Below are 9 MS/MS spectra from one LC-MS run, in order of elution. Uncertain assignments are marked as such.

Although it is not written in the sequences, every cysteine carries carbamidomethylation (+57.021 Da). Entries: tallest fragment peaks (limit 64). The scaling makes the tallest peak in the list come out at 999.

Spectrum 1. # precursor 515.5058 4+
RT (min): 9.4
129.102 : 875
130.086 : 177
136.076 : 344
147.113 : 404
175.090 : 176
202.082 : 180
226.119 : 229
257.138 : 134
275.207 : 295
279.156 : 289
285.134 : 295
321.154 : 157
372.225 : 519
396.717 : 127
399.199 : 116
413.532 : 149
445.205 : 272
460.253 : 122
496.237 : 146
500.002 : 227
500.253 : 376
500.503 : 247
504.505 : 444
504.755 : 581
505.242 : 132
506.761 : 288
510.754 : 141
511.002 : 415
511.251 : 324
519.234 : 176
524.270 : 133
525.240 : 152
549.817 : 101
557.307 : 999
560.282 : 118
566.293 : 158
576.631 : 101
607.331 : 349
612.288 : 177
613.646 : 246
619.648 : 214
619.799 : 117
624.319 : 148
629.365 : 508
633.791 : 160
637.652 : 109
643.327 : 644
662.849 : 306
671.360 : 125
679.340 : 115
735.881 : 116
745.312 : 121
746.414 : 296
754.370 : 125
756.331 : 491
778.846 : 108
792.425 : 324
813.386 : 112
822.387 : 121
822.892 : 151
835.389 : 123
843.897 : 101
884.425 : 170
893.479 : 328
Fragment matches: 147.11 (y1+), 372.23 (y3+), 629.37 (y6+), 792.43 (y7+), 396.72 (y7++), 566.29 (y10++), 202.08 (b3+), 445.21 (b5+), 129.10 (y1-H2O+), 130.09 (y1-NH3+), 506.76 (y9-H2O++), 505.24 (b10-H2O++), 510.75 (precursor-NH3++++), 460.25 (internal-TRTT), 136.08 (imm. Y), 511.00 (precursor-NH3++++ 13C), 511.25 (precursor-NH3++++ 13C2)
Match: GSGKDSHTRTTHYGSLPQK at M+2 - highly likely, 90%
Calculated monoisotopic mass: 2056.0086 Da | Bonds covered: 7 of 18 | From protein: Myelin basic protein (Mbp, P04370) | Residues the ladder does not order: G1-G3, K4-D5, S6-R9, T10-H12, G14-L16, P17-Q18

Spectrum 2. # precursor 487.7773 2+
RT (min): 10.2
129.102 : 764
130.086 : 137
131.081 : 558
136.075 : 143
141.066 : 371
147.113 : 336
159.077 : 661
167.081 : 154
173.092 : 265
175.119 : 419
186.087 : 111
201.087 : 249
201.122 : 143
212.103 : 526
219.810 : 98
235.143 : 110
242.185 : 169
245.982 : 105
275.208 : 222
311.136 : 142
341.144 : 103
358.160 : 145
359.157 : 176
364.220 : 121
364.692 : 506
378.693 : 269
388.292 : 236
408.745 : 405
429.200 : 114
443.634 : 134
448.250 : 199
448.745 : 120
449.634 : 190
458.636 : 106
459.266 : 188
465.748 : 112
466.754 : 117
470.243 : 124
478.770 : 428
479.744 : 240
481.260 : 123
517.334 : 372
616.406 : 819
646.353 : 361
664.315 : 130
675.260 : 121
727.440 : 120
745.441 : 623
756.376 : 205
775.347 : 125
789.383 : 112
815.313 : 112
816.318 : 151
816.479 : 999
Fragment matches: 147.11 (y1+), 275.21 (y2+), 388.29 (y3+), 517.33 (y4+), 616.41 (y5+), 745.44 (y6+), 816.48 (y7+), 408.75 (y7++), 459.27 (y8++), 159.08 (b2+), 359.16 (b4+), 129.10 (y1-H2O+), 130.09 (y1-NH3+), 727.44 (y6-H2O+), 364.22 (y6-H2O++), 141.07 (b2-H2O+), 212.10 (b3-H2O+), 341.14 (b4-H2O+), 131.08 (a2+), 478.77 (precursor-H2O++), 173.09 (internal-TA), 201.09 (internal-AE), 242.19 (internal-LK), 358.16 (internal-EVE), 429.20 (internal-AEVE)
Match: GTAEVELKK - almost certain, 99%
Calculated monoisotopic mass: 973.5444 Da | Error: -4.5 ppm | Bonds covered: 8 of 8 | From protein: Pyruvate kinase PKM (Pkm, P52480) | Cleavage: one end was not made by the enzyme | Residues the ladder does not order: none

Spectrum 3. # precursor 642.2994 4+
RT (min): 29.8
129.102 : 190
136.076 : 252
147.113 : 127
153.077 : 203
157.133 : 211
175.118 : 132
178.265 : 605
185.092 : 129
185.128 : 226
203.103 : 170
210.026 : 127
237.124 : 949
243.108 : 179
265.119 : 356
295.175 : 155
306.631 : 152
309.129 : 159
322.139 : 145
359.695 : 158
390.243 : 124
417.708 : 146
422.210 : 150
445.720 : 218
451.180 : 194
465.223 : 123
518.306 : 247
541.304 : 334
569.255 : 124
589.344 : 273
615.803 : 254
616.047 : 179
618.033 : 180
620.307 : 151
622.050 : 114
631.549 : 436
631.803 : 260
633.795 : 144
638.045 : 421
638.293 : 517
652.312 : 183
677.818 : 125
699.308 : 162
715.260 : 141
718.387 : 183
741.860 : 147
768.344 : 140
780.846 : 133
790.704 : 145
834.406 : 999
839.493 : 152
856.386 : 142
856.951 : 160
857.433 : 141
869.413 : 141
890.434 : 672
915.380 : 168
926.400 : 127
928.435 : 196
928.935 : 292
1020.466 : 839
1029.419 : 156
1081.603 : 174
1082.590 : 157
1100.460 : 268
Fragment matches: 175.12 (y1+), 390.24 (y3+), 518.31 (y4+), 589.34 (y5+), 295.18 (y5++), 718.39 (y6+), 359.70 (y6++), 890.43 (y8+), 445.72 (y8++), 620.31 (y11++), 677.82 (y12++), 741.86 (y13++), 834.41 (y15++), 928.44 (y17++), 652.31 (y18+++), 309.13 (b2+), 465.22 (b4+), 306.63 (b5++), 768.34 (b7+), 1020.47 (b10-CH4SO+), 699.31 (b13-NH3++), 780.85 (b14-NH3++), 153.08 (a1+), 638.05 (precursor-NH3++++), 136.08 (imm. Y), 638.29 (precursor-NH3++++ 13C), 928.94 (y17++ 13C)
Match: (carb)-HQGVM(ox)VGMGQKDSYVGDEAQSKR - more likely than not, 75%

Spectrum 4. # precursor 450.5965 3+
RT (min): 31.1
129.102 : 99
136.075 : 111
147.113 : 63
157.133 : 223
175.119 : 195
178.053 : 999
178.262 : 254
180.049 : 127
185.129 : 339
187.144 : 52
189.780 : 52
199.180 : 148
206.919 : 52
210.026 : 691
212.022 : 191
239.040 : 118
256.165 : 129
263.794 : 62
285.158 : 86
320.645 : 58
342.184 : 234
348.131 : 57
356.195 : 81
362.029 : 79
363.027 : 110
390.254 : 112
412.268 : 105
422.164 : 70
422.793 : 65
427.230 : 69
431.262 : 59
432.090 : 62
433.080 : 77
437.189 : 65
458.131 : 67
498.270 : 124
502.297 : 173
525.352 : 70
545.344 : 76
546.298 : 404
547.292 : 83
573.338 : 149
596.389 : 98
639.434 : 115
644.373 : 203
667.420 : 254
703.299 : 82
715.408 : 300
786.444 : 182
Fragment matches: 175.12 (y1+), 546.30 (y5+), 342.18 (y6++), 412.27 (b3+), 525.35 (b4+), 596.39 (b5+), 667.42 (b6+), 431.26 (b8++), 639.43 (a6+)
Match: (carb)-RVLIAAHGNSLR - more likely than not, 70%

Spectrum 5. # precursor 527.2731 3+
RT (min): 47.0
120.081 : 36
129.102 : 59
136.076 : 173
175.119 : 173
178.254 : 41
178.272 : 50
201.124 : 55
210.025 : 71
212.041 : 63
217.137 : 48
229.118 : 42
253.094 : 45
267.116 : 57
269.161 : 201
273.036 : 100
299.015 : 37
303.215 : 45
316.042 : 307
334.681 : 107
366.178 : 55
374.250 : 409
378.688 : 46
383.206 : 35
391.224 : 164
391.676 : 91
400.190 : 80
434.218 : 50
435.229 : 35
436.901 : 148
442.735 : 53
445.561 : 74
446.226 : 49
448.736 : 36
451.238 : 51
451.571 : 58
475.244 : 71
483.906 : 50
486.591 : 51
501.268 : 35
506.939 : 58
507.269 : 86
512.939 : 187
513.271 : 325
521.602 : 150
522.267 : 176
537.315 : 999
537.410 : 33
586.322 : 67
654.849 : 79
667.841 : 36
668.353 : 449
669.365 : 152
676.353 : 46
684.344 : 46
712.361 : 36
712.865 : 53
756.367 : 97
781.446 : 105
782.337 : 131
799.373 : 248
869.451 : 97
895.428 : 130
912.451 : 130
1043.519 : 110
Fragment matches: 175.12 (y1+), 303.22 (y2+), 374.25 (y3+), 537.32 (y4+), 269.16 (y4++), 668.35 (y5+), 334.68 (y5++), 781.45 (y6+), 391.22 (y6++), 448.74 (y7++), 1043.52 (y8+), 522.27 (y8++), 586.32 (y9++), 654.85 (y10++), 436.90 (y10+++), 712.36 (y11++), 475.24 (y11+++), 684.34 (b5+), 799.37 (b6+), 400.19 (b6++), 912.45 (b7+), 513.27 (y8-H2O++), 782.34 (b6-NH3+), 391.68 (b6-NH3++), 895.43 (b7-NH3+), 129.10 (a1+), 521.60 (precursor-NH3+++), 201.12 (internal-DL-CO), 229.12 (internal-DL), 253.09 (internal-DH), 120.08 (imm. F), 136.08 (imm. Y), 712.87 (y11++ 13C)
Match: (carb)-LDHKFDLMYAKR - more likely than not, 75%; or LDHK(carb)FDLMYAKR - less likely, 15%

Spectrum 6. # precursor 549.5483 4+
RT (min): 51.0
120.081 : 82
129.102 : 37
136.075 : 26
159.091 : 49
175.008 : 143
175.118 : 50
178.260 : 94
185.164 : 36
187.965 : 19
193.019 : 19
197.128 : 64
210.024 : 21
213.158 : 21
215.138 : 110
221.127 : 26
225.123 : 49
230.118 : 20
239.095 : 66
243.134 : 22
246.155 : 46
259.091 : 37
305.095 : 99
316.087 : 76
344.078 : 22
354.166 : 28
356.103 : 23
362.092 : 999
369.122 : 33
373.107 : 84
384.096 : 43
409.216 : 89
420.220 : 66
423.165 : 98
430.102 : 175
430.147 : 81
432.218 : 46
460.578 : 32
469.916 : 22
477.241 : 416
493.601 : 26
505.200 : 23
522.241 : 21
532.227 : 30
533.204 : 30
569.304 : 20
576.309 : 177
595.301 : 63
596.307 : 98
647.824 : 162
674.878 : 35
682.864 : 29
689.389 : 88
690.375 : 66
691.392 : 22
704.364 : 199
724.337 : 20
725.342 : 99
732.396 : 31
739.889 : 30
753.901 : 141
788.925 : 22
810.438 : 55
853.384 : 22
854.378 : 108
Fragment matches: 175.12 (y1+), 420.22 (y4+), 477.24 (y5+), 576.31 (y6+), 689.39 (y7+), 647.82 (b11++), 432.22 (b11+++), 704.36 (b12++), 469.92 (b12+++), 753.90 (b13++), 810.44 (b14++), 230.12 (y5-H2O++), 732.40 (y14-H2O++)
Match: DAK(carb)LDKSQIHDIVLVGGSTR - less likely, 15%; or (carb)-DAKLDKSQIHDIVLVGGSTR - less likely, 10%; or DAKLDK(carb)SQIHDIVLVGGSTR - less likely, 5%

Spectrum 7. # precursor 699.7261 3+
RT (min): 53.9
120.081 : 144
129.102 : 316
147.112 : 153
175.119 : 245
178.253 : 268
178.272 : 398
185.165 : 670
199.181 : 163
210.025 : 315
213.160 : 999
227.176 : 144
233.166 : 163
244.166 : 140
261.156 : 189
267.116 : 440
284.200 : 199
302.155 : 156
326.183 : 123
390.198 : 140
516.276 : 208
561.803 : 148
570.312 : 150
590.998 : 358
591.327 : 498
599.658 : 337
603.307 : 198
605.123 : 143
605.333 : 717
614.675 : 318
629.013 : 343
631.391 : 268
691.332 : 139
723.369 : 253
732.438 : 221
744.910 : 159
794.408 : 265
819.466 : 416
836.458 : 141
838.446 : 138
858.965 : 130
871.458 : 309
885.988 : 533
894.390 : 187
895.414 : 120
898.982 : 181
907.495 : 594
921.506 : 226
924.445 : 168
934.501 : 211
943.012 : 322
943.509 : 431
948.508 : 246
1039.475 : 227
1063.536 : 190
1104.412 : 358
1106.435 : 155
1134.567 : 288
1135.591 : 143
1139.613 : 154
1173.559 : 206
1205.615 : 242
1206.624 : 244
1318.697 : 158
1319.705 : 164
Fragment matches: 175.12 (y1+), 244.17 (y4++), 631.39 (y6+), 732.44 (y7+), 819.47 (y8+), 948.51 (y9+), 1063.54 (y10+), 1134.57 (y11+), 1205.62 (y12+), 603.31 (y12++), 1318.70 (y13+), 744.91 (y15++), 858.97 (y17++), 907.50 (y18++), 605.33 (y18+++), 943.01 (y19++), 629.01 (y19+++), 213.16 (b2+), 284.20 (b3+), 898.98 (y18-NH3++), 934.50 (y19-NH3++), 185.17 (a2+), 326.18 (internal-PGK(carb)), 943.51 (y19++ 13C), 1206.62 (y12+ 13C), 1319.71 (y13+ 13C)
Match: IVAPGK(carb)GILAADESTGSIAKR - highly likely, 90%
Calculated monoisotopic mass: 2096.1590 Da | Error: -1.2 ppm | Bonds covered: 14 of 20 | Residues the ladder does not order: I1-V2, G5-K6, G7-I8, G16-S17, I18-K20

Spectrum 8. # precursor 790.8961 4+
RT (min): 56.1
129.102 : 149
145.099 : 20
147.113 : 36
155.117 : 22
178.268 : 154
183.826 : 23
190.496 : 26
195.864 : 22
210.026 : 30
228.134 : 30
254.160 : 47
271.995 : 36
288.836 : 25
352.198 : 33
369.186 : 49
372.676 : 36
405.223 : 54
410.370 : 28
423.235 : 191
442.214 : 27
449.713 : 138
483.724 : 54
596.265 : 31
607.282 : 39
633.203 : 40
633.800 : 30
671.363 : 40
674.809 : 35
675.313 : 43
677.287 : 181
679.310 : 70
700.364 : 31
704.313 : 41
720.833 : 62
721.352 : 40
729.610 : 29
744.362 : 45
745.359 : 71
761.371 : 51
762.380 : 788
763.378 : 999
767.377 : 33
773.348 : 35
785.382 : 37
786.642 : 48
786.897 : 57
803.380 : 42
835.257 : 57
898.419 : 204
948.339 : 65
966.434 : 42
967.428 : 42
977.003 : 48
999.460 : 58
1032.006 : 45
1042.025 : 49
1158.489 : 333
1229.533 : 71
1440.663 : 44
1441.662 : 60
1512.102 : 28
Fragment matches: 147.11 (y1+), 607.28 (y5+), 372.68 (y6++), 898.42 (y8+), 449.71 (y8++), 999.46 (y9+), 1440.66 (y13+), 720.83 (y13++), 977.00 (y18++), 762.38 (y27++++), 228.13 (b2+), 704.31 (b6+), 803.38 (b7+), 966.43 (b8+), 483.72 (b8++), 1032.01 (b18++), 129.10 (y1-H2O+), 785.38 (b7-H2O+), 674.81 (b12-H2O++), 786.64 (precursor-NH3++++), 675.31 (b12-H2O++ 13C), 786.90 (precursor-NH3++++ 13C), 1441.66 (y13+ 13C)
Match: (carb)-ALSDHHVYLEGTLLKPNMVTPGHACTQK - less likely, 35%

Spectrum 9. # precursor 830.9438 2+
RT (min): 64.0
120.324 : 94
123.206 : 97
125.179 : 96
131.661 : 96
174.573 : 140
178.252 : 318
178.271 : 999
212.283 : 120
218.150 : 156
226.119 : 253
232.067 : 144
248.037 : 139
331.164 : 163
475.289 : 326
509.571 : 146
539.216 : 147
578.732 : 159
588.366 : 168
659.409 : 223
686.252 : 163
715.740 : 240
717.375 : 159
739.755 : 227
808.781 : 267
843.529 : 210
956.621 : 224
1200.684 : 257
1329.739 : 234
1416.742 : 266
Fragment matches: 218.15 (y2+), 475.29 (y4+), 588.37 (y5+), 659.41 (y6+), 843.53 (y8+), 956.62 (y9+), 1200.68 (y11+), 1329.74 (y12+), 1416.74 (y13+), 331.16 (b4+), 226.12 (b3-H2O+), 686.25 (b7-H2O+)
Match: GSVSEDELIAAIKEAK at M+1 - almost certain, 99%
Calculated monoisotopic mass: 1658.8727 Da | Bonds covered: 9 of 15 | From protein: Reticulon-1 (Rtn1, Q8K0T0) | Residues the ladder does not order: G1-V3, D6-E7, I9-A10, K13-E14, A15-K16

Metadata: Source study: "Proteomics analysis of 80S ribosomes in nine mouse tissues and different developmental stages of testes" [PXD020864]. The biological material was derived from Mus musculus. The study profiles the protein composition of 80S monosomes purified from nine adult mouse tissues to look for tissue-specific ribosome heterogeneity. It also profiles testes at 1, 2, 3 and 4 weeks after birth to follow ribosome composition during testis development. Sample conditions: material: brain; time: adult; extract: 80S ribosome (monosome) proteins. The sample was digested using trypsin. Run on Orbitrap Fusion Lumos, fragmented with HCD.